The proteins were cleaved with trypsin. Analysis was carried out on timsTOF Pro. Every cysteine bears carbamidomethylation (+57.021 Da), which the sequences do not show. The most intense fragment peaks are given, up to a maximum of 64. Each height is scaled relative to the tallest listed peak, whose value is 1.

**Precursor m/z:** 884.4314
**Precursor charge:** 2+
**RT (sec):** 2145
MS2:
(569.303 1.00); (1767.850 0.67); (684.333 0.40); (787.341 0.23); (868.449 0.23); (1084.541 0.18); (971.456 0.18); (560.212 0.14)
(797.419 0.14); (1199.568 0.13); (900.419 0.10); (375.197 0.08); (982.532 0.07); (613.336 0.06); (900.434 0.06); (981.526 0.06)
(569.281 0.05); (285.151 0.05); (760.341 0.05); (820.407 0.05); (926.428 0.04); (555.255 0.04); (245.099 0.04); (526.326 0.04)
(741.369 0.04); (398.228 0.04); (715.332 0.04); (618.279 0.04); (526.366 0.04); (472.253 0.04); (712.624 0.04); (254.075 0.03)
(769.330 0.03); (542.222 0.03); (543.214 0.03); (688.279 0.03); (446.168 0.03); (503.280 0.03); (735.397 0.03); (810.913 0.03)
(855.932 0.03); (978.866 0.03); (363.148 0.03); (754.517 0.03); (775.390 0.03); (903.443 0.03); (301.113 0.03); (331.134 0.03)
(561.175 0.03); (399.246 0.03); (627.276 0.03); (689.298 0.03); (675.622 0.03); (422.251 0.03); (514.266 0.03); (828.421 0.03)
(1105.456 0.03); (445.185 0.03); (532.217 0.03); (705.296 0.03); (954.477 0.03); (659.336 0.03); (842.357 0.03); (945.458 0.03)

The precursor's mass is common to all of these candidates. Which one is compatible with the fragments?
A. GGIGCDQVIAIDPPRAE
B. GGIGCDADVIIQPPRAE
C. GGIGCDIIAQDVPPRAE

Choice A, GGIGCDQVIAIDPPRAE. Number of matched b and y ions: 19 for A, 10 for B and 10 for C.

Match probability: 99%
Peak assignments:
285.151  b4+
375.197  y3+
422.251  internal-PPRA
445.185  b5+
446.168  internal-IGCD
472.253  y4+
532.217  a6+
560.212  b6+
569.303  y5+
684.333  y6+
688.279  b7+
769.330  b8-H2O+
775.390  b15++
787.341  b8+
797.419  y7+
810.913  b16++
855.932  y16++
868.449  y8+
900.419  b9+
971.456  b10+
981.526  y9+
982.532  y9+ 13C
1084.541  b11+
1199.568  b12+